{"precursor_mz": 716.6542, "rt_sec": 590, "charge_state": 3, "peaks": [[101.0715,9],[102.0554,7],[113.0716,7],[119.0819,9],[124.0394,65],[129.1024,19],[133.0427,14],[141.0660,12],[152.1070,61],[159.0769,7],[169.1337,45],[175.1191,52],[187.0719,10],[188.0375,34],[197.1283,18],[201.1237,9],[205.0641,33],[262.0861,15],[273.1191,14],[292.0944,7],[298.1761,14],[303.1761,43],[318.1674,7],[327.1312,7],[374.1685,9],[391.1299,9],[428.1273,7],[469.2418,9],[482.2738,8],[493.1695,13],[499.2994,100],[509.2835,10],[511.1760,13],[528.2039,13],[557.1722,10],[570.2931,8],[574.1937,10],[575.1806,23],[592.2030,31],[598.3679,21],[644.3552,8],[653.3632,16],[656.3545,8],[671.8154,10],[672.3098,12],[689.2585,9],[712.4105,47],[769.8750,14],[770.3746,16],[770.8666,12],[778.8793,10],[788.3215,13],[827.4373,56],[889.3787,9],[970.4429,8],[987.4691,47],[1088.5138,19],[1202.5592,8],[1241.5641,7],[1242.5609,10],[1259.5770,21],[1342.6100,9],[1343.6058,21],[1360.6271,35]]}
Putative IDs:
* GM[+15.9949]GESNPVTGNTC[+57.0215]DNVK[+68.0262]QR - 99%
Chemical formula: C84H138N28O34S2 | Precursor mass error: +1.7 ppm | Cleavages seen: 16 of 18 | Precursor neutral mass: 2146.941 Da
Fragment assignments: y3 499.30, y6 827.44, y1 175.12, y5 712.41, y7 987.47, int(PV-CO) 169.13, y2 303.18, y11 1360.63, b2 205.06, b6 592.20, b6-NH3 575.18, y10 1259.58, y4 598.37, y11-NH3 1343.61, y8 1088.51, int(PV) 197.13, y13-H2O++ 13C 770.37, b3 262.09, int(PVT) 298.18, imm. C(cam) 133.04, int(TGN) 273.12, y13-H2O++ 769.88, b8 788.32, b6-CH4SO 528.20, y11-NH3++ 672.31, b2-CH4SO 141.07, b6-H2O 574.19, y10-NH3 1242.56, y13++ 778.88, y11-H2O++ 671.82, int(GE) 187.07, b7 689.26, imm. Q 101.07, int(VT) 201.12, b4 391.13, y11-H2O 1342.61, int(PVTGN) 469.24, b9 889.38, int(TGNT) 374.17, y9 1202.56, y7-NH3 970.44, y3-NH3 482.27, y10-H2O 1241.56, b4-CH4SO 327.13, int(TG) 159.08, imm. E 102.06

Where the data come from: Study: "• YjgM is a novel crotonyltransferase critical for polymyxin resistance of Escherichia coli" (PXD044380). Sampled organism(s): Escherichia coli. Conditions of this sample: material: whole-cell protein; genotype: wild type; extract: crotonyl-lysine peptide enrichment. Proteolysis: trypsin. Instrument: Q Exactive, HCD.